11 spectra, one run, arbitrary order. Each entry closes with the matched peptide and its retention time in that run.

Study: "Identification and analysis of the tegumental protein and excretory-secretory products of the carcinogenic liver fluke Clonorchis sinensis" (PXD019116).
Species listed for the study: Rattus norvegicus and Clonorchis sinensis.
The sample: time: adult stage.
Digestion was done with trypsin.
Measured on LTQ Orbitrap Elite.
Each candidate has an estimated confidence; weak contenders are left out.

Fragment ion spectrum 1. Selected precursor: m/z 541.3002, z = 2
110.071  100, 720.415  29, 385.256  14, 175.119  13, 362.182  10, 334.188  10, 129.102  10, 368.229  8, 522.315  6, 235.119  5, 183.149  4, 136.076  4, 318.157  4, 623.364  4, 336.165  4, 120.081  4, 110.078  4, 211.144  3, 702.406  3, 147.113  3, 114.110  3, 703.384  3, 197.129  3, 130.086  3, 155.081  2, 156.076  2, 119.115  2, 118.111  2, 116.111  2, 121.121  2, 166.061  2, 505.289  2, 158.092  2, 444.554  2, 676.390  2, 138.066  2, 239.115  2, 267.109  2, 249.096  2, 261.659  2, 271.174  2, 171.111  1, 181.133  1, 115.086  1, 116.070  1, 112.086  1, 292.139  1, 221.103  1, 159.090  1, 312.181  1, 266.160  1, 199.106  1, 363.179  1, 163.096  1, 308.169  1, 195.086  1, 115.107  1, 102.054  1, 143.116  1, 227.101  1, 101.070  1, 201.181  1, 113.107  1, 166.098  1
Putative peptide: [Gln->pyro-Glu]-QLHPTHPIR
Est. probability: 90%
Close rivals: none found
Fragment assignments:
ion	m/z
Q immonium	101.070
H immonium	110.071
R-NH3 immonium	112.086
y1-NH3+	158.092
internal PT-CO	171.111
y1+	175.119
internal PI-CO	183.149
a2+	197.129
internal PT	199.106
internal PI	211.144
internal TH-H2O	221.103
internal HP	235.119
internal TH	239.115
y4++	261.659
y2-NH3+	271.174
y5++	312.181
internal HPT-H2O	318.157
a3+	334.188
internal HPT	336.165
b3+	362.182
y3-NH3+	368.229
y3+	385.256
y4-NH3+	505.289
y4+	522.315
y5+	623.364
y6-H2O+	702.406
y6-NH3+	703.384
y6+	720.415
Retention time: 8.5 min

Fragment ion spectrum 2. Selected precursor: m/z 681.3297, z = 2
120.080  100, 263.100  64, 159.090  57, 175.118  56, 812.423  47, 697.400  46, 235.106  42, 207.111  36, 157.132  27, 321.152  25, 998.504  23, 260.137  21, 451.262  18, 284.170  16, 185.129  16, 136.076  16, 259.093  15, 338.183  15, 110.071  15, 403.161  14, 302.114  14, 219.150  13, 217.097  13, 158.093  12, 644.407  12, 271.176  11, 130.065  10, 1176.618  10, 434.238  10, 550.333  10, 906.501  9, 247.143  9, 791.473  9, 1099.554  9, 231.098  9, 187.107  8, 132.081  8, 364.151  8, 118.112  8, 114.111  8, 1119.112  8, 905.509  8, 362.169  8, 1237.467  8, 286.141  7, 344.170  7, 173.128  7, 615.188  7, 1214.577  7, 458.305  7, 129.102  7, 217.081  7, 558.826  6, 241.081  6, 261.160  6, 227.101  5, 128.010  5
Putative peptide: FDTWDFVLYR
Est. probability: 99%
Close rivals: none found
Fragment assignments:
ion	m/z
F immonium	120.080
Y immonium	136.076
y1-NH3+	158.093
W immonium	159.090
y1+	175.118
internal DT	217.081
internal FV-CO	219.150
a2+	235.106
internal FV	247.143
b2+	263.100
internal WD	302.114
y2-NH3+	321.152
y2+	338.183
internal DFV	362.169
b3+	364.151
internal DTW	403.161
y3-NH3+	434.238
y3+	451.262
y4+	550.333
y5+	697.400
y6+	812.423
y7+	998.504
y8+	1099.554
y9+	1214.577
Retention time: 45.0 min

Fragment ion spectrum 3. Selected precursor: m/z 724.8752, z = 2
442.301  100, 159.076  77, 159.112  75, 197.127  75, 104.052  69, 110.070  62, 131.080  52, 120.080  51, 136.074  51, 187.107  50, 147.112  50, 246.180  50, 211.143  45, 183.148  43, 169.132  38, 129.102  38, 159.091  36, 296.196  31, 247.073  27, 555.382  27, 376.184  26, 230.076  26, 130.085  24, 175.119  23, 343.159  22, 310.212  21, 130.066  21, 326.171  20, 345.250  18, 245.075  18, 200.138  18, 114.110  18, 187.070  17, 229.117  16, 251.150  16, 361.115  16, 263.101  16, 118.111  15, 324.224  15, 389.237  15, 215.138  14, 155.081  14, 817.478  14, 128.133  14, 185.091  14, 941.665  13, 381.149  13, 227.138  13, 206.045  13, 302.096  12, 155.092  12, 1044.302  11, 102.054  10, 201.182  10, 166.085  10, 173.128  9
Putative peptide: SAMDNLFDLPVVK
Est. probability: 99%
Close rivals: none found
Fragment assignments:
ion	m/z
M immonium	104.052
F immonium	120.080
y1-H2O+	129.102
y1-NH3+	130.085
a2+	131.080
y1+	147.112
b2+	159.076
y2+	246.180
internal PVV	296.196
internal LPV	310.212
internal DLP	326.171
internal DNL	343.159
y3+	345.250
internal MDN	361.115
internal LFD	376.184
y4+	442.301
y5+	555.382
y7+	817.478
Retention time: 42.1 min

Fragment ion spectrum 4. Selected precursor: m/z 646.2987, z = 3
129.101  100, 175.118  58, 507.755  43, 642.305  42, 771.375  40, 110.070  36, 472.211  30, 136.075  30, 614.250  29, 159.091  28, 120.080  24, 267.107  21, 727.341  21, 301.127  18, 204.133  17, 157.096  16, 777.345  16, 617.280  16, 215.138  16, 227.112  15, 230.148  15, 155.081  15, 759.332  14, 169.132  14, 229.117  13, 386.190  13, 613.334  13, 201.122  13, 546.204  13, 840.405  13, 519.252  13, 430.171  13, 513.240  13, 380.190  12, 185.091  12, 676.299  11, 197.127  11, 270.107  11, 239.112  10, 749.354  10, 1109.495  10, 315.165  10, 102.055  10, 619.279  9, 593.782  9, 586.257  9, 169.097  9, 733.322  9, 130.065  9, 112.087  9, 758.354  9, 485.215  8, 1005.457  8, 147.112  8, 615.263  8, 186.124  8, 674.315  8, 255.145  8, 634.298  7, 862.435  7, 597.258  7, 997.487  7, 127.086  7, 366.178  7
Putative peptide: RAEDFGTIDC[Carbamidomethyl]GPVWEGK
Est. probability: 99%
Close rivals: none found
Fragment assignments:
ion	m/z
E immonium	102.055
R-NH3 immonium	112.087
F immonium	120.080
y1-H2O+	129.101
y1+	147.112
W immonium	159.091
y2-H2O+	186.124
y2+	204.133
y3-H2O+	315.165
b4+	472.211
y4+	519.252
b5+	619.279
b6+	676.299
a7+	749.354
b7-H2O+	759.332
b7+	777.345
b9+	1005.457
Retention time: 24.2 min

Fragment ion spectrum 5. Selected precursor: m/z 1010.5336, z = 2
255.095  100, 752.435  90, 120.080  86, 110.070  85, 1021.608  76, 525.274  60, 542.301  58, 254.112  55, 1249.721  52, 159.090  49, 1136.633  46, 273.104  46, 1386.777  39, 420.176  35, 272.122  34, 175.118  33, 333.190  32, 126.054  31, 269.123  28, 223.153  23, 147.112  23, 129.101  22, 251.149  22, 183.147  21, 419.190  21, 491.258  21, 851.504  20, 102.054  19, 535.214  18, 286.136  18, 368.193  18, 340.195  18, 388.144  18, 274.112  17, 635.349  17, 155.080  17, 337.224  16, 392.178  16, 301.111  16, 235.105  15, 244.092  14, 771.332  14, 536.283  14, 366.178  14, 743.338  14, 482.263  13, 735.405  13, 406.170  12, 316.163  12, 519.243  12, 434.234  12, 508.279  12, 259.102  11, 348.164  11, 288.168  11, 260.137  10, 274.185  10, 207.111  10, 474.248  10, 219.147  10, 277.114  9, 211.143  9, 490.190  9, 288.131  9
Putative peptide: FSGNEVHLDGLVPIPGNVR
Est. probability: 99%
Close rivals: none found
Fragment assignments:
ion	m/z
E immonium	102.054
H immonium	110.070
F immonium	120.080
internal PG	155.080
y1+	175.118
internal PI-CO	183.147
a2+	207.111
internal PI	211.143
internal HL-CO	223.153
b2+	235.105
internal NE	244.092
internal HL	251.149
internal SGN	259.102
internal PGN	269.123
y2+	274.185
internal LDG	286.136
internal GNE	301.111
internal EVH-H2O	348.164
internal EVH	366.178
internal PGNV	368.193
internal SGNE	388.144
b4+	406.170
y5-NH3+	525.274
b5+	535.214
y5+	542.301
y7-NH3+	735.405
a7+	743.338
y7+	752.435
b7+	771.332
y8+	851.504
y10+	1021.608
y11+	1136.633
y12+	1249.721
y13+	1386.777
Retention time: 32.7 min

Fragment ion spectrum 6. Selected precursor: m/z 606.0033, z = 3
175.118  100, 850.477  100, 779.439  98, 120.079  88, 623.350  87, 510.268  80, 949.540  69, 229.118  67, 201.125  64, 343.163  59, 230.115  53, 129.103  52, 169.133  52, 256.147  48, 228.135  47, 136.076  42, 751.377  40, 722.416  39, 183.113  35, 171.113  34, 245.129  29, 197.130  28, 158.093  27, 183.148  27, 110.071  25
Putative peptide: VENPVTQVVAGVLTSFR
Est. probability: 99%
Close rivals: none found
Fragment assignments:
ion	m/z
F immonium	120.079
y1-NH3+	158.093
internal PV-CO	169.133
internal VA	171.113
y1+	175.118
internal PV	197.130
a2+	201.125
internal QV	228.135
b2+	229.118
internal TQ	230.115
b3+	343.163
y4+	510.268
y5+	623.350
y6+	722.416
y7+	779.439
y8+	850.477
y9+	949.540
Retention time: 59.6 min

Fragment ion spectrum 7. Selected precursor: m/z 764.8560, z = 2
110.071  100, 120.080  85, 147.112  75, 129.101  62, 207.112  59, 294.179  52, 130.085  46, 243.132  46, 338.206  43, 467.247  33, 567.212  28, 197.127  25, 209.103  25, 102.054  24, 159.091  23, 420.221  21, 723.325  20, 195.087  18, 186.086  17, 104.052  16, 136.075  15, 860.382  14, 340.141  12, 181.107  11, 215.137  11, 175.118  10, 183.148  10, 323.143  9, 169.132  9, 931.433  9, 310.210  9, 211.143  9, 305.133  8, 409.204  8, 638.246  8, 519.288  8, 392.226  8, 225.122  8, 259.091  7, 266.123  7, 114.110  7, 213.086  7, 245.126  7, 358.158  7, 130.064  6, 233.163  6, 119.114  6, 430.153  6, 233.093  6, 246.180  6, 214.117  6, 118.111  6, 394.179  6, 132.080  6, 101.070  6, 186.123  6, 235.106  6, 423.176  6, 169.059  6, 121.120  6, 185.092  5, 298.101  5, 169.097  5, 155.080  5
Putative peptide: [Gln->pyro-Glu]-QLLEMAHGQEDFK
Est. probability: 99%
Close rivals: none found
Fragment assignments:
ion	m/z
Q immonium	101.070
E immonium	102.054
M immonium	104.052
H immonium	110.071
F immonium	120.080
y1-H2O+	129.101
y1-NH3+	130.085
y1+	147.112
internal AH-CO	181.107
internal GQ	186.086
internal HG	195.087
a2+	197.127
b2-H2O+	207.112
internal AH	209.103
internal LE-CO	215.137
b2+	225.122
internal LE	243.132
internal AHG	266.123
y2+	294.179
a3+	310.210
internal HGQ	323.143
b3+	338.206
internal MAH	340.141
internal AHGQ	394.179
y3+	409.204
internal GQED	430.153
b4+	467.247
y6+	723.325
y7+	860.382
Retention time: 28.6 min

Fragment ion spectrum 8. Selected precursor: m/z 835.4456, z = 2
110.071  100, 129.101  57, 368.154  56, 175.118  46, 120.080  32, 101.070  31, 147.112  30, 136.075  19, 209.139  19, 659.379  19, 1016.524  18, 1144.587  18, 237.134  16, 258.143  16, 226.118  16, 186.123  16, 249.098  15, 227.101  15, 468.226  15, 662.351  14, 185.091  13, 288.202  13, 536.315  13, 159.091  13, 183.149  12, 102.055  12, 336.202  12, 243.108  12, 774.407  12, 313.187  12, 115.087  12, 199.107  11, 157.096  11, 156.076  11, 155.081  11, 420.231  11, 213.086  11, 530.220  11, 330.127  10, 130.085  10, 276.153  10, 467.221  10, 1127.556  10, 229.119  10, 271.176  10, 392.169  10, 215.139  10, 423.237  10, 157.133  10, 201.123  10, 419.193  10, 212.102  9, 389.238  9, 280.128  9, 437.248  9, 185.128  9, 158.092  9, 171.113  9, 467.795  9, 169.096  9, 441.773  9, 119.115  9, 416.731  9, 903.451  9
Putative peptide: LAQNVQLEDNGSILR
Est. probability: 99%
Close rivals: none found
Fragment assignments:
ion	m/z
Q immonium	101.070
E immonium	102.055
a2+	157.133
y1-NH3+	158.092
y1+	175.118
b2+	185.128
y2-NH3+	271.176
y2+	288.202
b3+	313.187
y6+	659.379
y7+	774.407
y8+	903.451
y9+	1016.524
y10-NH3+	1127.556
y10+	1144.587
Retention time: 20.6 min

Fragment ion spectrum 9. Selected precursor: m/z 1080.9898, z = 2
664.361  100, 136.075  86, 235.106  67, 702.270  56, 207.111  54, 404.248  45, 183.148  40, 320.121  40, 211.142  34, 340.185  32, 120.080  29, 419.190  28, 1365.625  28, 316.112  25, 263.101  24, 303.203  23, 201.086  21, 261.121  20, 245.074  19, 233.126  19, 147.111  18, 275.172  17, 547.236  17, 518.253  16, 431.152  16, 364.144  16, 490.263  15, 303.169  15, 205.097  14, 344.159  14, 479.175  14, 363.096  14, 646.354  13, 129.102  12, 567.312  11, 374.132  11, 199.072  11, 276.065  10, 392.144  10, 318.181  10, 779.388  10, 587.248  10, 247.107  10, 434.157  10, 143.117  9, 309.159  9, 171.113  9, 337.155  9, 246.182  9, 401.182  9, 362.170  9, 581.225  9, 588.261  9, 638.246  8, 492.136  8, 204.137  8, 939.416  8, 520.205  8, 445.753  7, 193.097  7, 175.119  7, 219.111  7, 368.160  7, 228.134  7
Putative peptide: YAEDFGIPLESC[Carbamidomethyl]DPYTGVK
Est. probability: 99%
Close rivals: none found
Fragment assignments:
ion	m/z
F immonium	120.080
y1-H2O+	129.102
Y immonium	136.075
internal GI-CO	143.117
y1+	147.111
internal GI	171.113
internal IP-CO	183.148
internal AE	201.086
internal FG	205.097
a2+	207.111
internal IP	211.142
internal PY-CO	233.126
b2+	235.106
internal ED	245.074
y2+	246.182
internal PY	261.121
internal DF	263.101
internal C[Carbamidomethyl]D	276.065
y3+	303.203
internal AED	316.112
internal FGI	318.181
internal DFG	320.121
internal PLE	340.185
internal PYT-H2O	344.159
internal PYT	362.170
internal SC[Carbamidomethyl]D	363.096
b3+	364.144
internal EDF-H2O	374.132
internal EDF	392.144
y4+	404.248
internal PYTG	419.190
b4+	479.175
internal ESC[Carbamidomethyl]D	492.136
internal PYTGV	518.253
y5+	567.312
internal PLESC[Carbamidomethyl]	587.248
y6-H2O+	646.354
y6+	664.361
internal PLESC[Carbamidomethyl]D	702.270
y7+	779.388
y8+	939.416
y12+	1365.625
Retention time: 35.9 min

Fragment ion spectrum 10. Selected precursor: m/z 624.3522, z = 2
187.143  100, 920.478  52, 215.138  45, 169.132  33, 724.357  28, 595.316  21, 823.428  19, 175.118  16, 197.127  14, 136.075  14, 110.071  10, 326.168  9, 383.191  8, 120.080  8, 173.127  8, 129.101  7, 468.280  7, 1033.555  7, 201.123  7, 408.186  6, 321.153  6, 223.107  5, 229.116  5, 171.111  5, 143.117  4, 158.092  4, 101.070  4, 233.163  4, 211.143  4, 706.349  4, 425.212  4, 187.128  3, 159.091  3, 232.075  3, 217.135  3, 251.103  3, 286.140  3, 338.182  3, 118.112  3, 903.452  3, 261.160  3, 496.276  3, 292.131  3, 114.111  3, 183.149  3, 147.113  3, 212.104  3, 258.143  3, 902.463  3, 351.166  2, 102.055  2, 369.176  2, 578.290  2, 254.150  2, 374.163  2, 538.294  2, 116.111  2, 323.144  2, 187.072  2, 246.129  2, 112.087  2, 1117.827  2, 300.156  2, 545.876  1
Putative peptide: TLLPVEGLSYR
Est. probability: 99%
Close rivals: none found
Fragment assignments:
ion	m/z
E immonium	102.055
R-NH3 immonium	112.087
Y immonium	136.075
internal GL-CO	143.117
y1-NH3+	158.092
internal GL	171.111
internal LS-CO	173.127
y1+	175.118
internal LP-CO	183.149
internal EG	187.072
a2+	187.143
b2-H2O+	197.127
internal LS	201.123
internal LP	211.143
b2+	215.138
internal SY-CO	223.107
internal VE	229.116
internal SY	251.103
internal GLS	258.143
internal VEG	286.140
internal EGL	300.156
y2-NH3+	321.153
internal PVE	326.168
y2+	338.182
internal PVEG	383.191
y3-NH3+	408.186
y3+	425.212
internal PVEGL	496.276
y4+	538.294
y5-NH3+	578.290
y5+	595.316
y6-H2O+	706.349
y6+	724.357
y7+	823.428
y8-H2O+	902.463
y8-NH3+	903.452
y8+	920.478
y9+	1033.555
Retention time: 28.8 min

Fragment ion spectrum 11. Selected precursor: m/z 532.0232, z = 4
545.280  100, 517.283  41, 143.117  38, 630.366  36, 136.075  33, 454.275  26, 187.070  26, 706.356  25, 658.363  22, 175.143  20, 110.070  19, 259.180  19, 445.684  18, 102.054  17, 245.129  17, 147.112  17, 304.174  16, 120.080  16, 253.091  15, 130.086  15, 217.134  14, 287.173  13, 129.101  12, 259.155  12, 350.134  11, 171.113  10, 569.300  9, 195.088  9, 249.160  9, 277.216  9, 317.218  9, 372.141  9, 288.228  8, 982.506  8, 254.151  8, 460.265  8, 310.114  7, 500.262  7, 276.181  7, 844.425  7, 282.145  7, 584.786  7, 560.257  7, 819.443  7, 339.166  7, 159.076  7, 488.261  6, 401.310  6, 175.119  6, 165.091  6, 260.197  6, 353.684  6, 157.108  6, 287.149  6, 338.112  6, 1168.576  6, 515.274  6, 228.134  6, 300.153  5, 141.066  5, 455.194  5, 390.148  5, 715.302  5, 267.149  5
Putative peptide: RFPSGIEGLGEYIHDHGLK
Est. probability: 99%
Close rivals: none found
Fragment assignments:
ion	m/z
E immonium	102.054
H immonium	110.070
F immonium	120.080
y1-H2O+	129.101
y1-NH3+	130.086
Y immonium	136.075
internal GI-CO	143.117
y1+	147.112
internal EG-CO	159.076
internal GI	171.113
internal EG	187.070
internal HG	195.088
internal FP-CO	217.134
internal GLG	228.134
internal FP	245.129
internal HD	253.091
y2+	260.197
a2+	276.181
internal GIE-H2O	282.145
b2-NH3+	287.149
internal GIE	300.153
b2+	304.174
internal DHG	310.114
y3+	317.218
internal GEY	350.134
y6++	353.684
internal HDH	390.148
y4+	454.275
a4+	460.265
b4+	488.261
a5+	517.283
b5+	545.280
y5+	569.300
y10++	584.786
a6+	630.366
b6+	658.363
y6+	706.356
y7+	819.443
b8+	844.425
y8+	982.506
y10+	1168.576
Retention time: 38.0 min